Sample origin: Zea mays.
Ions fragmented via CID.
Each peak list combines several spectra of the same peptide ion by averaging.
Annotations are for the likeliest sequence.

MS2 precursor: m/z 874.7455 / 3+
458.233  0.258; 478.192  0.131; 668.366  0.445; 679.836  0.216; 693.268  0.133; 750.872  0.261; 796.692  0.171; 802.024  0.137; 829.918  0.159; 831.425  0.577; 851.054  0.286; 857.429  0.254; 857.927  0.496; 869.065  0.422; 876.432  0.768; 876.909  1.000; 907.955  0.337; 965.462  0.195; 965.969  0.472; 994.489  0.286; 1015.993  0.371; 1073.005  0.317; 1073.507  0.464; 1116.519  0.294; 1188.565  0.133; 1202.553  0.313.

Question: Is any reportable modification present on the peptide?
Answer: No.

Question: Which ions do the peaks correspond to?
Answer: y4 at 458.233 | y6 at 668.366 | y7 at 831.425 | y8 at 994.489 | y10 at 1188.565 | y12^2 at 679.836 | y14^2 at 750.872 | y17^2 at 857.429 | y18^2 at 907.955 | y19^2 at 965.462 | y20^2 at 1015.993 | y21^2 at 1073.005 | y22^2 at 1116.519 | y24^2 at 1202.553 | y24^3 at 802.024 | y25^3 at 851.054 | b5 at 478.192 | b7 at 693.268 | prec-17^3 at 869.065 | y17^2+i at 857.927 | y21^2+i at 1073.507

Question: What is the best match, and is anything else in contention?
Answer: AFGDSNTDTGGVAAGLGHYYPLPEGR 0.99